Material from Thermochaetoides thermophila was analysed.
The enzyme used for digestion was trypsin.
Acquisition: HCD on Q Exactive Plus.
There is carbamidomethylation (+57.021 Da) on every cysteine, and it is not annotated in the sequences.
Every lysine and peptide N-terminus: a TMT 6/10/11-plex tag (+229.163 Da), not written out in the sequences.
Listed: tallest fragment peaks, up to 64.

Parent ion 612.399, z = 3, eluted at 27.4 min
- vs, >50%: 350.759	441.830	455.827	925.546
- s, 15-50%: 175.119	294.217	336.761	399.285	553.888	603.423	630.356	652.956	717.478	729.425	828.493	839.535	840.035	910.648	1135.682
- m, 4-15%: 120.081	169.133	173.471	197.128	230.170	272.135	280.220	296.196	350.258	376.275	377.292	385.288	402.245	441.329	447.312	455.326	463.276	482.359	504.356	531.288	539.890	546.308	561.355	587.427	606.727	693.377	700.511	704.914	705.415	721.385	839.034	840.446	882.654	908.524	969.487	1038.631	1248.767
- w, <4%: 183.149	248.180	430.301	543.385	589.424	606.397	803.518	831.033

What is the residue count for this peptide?
Residue count: 12.

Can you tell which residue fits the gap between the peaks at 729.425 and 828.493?
The match is valine (V): gap 99.068, residue mass 99.068.

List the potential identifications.
KLPLPVVVELNR - confident, 99%

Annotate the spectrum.
169.133 (internal PV-CO), 175.119 (y1+), 197.128 (internal PV), 230.170 (cleaved tag), 272.135 (y2-NH3+), 294.217 (b1++), 296.196 (internal PVV), 350.759 (b2++), 399.285 (b3++), 402.245 (y3+), 447.312 (b4-NH3++), 455.827 (b4++), 463.276 (y8++), 504.356 (b5++), 531.288 (y4+), 553.888 (b6++), 587.427 (b1+), 603.423 (b7++), 606.397 (p-H2O+++), 606.727 (p-NH3+++), 630.356 (y5+), 652.956 (b8++), 700.511 (b2+), 717.478 (b9++), 729.425 (y6+), 828.493 (y7+), 831.033 (b11++), 882.654 (a4+), 908.524 (y8-NH3+), 910.648 (b4+), 925.546 (y8+), 1038.631 (y9+), 1135.682 (y10+), 1248.767 (y11+)